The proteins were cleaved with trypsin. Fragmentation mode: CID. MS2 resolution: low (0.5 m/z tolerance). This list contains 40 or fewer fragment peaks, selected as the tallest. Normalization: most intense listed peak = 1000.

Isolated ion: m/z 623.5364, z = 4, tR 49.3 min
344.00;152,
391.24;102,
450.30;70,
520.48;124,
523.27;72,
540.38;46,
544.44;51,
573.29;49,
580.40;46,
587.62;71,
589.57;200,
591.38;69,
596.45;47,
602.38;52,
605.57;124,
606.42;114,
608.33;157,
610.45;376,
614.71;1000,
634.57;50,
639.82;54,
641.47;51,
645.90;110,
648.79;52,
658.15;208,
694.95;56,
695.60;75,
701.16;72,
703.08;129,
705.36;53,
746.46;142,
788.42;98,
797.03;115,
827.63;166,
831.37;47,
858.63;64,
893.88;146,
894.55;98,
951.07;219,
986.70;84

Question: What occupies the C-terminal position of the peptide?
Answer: R, arginine.

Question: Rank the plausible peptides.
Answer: FTHPEWTTSNLTHYANAESER (high)

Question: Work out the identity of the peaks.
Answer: b16++ (951.07); b11++ or b17+++ (658.15); y10++ (589.57); b15++ (893.88); y13++ (746.46); y12++ (703.08); y4 (520.48); y14++ (797.03); y11++ (645.90); y3 (391.24); b17++ (986.70); b7++ (450.30); y5 (591.38); b14++ (858.63); y6 (705.36); b11-H2O++ (648.79); b9++ (544.44); y5-H2O (573.29); y10-H2O++ (580.40)

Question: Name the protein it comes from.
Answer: Bifunctional peptidase and (3S)-lysyl hydroxylase JMJD7 (A0A8W8JSZ7), residues 347 to 367; number of other genes with the same peptide: 3.

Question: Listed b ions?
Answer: b7, b9, b14, b15, b16 and b17.